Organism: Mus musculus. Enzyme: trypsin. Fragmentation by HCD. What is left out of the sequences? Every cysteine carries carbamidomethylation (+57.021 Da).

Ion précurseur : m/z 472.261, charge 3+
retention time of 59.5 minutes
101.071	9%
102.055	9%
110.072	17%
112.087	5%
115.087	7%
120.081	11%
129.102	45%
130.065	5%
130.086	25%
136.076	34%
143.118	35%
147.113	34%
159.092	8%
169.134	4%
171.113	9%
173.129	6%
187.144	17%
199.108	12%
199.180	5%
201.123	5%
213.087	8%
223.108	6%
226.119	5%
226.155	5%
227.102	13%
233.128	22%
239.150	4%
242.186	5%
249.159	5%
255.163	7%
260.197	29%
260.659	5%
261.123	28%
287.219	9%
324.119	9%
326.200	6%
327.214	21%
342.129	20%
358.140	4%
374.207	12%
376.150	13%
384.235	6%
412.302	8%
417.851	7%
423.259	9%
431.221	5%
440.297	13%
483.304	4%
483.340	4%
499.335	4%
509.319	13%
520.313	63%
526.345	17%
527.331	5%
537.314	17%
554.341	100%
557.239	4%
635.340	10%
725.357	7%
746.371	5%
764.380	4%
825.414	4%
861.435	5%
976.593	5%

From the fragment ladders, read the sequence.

The uncharged mass of the precursor at m/z 472.261 (3+) is 1413.761 Da.

The y series is read from the C-terminus and starts from water plus a proton (19.018):
y1 147.113: +128.095 = K
y2 260.197: +113.084 = L/I
y3 423.259: +163.062 = Y
y4 520.313: +97.054 = P
y5 635.340: +115.027 = D
y6 764.380: +129.040 = E
y7 861.435: +97.055 = P
Beyond the last y ion, up to the whole peptide (MH+): 553.33 = a gap (residues unknown)

For the b series, read from the N-terminus and start from a proton (1.007):
b2 171.113: +170.106 = tentatively A + V, or G + L/I, order unknown
b3 327.214: +156.101 = R
b4 440.297: +113.083 = L/I
b5 554.341: +114.044 = N

Together the steps give (170.106 Da)RLNPEDPYLK, with each open stretch written as its mass. Mass does not tell L from I, so L stands for either.

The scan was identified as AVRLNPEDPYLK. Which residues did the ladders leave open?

170.106 = AV (calculated 170.106)
Its calculated mass is 1413.762 Da, and the precursor gives 1413.761.

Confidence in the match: confident
Peaks accounted for:
147.113,y1 +K
260.197,y2 +L
423.259,y3 +Y
520.313,y4 +P
260.659,y4++
635.340,y5 +D
764.380,y6 +E
861.435,y7 +P
431.221,y7++
171.113,b2 +AV
327.214,b3 +R
440.297,b4 +L
554.341,b5 +N
326.200,b6++ +P
129.102,y1-H2O
130.086,y1-NH3
242.186,y2-H2O
746.371,y6-H2O
537.314,b5-NH3
143.118,a2
412.302,a4
526.345,a5
199.108,int PE-CO
213.087,int DP
227.102,int PE
233.128,int PY-CO
261.123,int PY
324.119,int PED-H2O
342.129,int PED
374.207,int PYL
376.150,int DPY
384.235,int RLN
483.304,int VRLN
102.055,Imm-E
112.087,Imm-R-NH3
136.076,Imm-Y